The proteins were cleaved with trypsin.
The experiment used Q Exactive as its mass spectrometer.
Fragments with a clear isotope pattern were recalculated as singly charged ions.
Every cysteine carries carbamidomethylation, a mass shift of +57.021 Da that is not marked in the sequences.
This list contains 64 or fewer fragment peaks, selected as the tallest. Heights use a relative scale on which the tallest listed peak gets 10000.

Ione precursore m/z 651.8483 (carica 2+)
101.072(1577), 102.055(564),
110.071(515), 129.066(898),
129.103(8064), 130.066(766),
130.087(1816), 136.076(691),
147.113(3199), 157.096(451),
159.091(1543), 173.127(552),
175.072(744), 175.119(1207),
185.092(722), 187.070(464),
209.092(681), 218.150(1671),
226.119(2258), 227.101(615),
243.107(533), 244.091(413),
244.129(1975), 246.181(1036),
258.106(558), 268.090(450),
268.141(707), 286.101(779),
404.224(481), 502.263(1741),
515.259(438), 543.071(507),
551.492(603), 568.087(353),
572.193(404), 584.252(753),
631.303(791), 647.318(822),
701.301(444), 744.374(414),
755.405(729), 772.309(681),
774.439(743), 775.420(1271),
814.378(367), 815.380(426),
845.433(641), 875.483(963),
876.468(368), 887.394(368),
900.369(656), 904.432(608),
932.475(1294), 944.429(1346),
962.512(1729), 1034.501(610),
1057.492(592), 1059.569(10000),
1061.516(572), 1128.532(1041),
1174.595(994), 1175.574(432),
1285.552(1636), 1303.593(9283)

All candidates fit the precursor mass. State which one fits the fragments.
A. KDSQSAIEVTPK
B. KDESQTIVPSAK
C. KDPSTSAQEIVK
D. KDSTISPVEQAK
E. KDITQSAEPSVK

C, KDPSTSAQEIVK.

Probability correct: 99%
Peaks accounted for: immonium Q 101.072; immonium E 102.055; y1-H2O+ 129.103; y1-NH3+ 130.087; y1+ 147.113; b2-H2O+ 226.119; b2-NH3+ 227.101; b2+ 244.129; y2+ 246.181; y7+ 774.439; b8+ 815.380; y8+ 875.483; b9+ 944.429; y9+ 962.512; y10+ 1059.569; y11+ 1174.595